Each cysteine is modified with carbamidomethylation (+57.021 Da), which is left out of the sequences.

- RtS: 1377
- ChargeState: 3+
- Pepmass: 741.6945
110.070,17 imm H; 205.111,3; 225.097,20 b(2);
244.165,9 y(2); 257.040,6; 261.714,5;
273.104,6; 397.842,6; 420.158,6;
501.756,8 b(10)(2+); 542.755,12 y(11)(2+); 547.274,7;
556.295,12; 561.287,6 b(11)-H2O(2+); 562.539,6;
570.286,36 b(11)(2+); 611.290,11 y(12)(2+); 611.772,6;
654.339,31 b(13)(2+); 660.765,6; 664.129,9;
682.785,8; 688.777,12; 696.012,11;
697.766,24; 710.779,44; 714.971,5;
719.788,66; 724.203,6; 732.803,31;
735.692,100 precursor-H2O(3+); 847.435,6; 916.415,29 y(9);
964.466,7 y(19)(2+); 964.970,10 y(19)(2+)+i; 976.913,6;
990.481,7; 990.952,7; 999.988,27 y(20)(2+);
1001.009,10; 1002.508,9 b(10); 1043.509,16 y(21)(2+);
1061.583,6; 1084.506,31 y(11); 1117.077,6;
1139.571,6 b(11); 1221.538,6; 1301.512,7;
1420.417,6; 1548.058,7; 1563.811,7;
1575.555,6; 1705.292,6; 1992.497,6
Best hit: HSASNLHALAHPAPSPGSCSPK
Reliability: strong, 90%
Modifications: only the fixed ones
Monoisotopic mass: 2222.0651 Da
Intensity explained: 50%
Stretches of unproven order: S4-A10, P12-A13, P14-S20, P21-K22

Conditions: Conditions of this sample: run type: standard. Peptide fragmentation: HCD. The sample consists of synthetic peptides.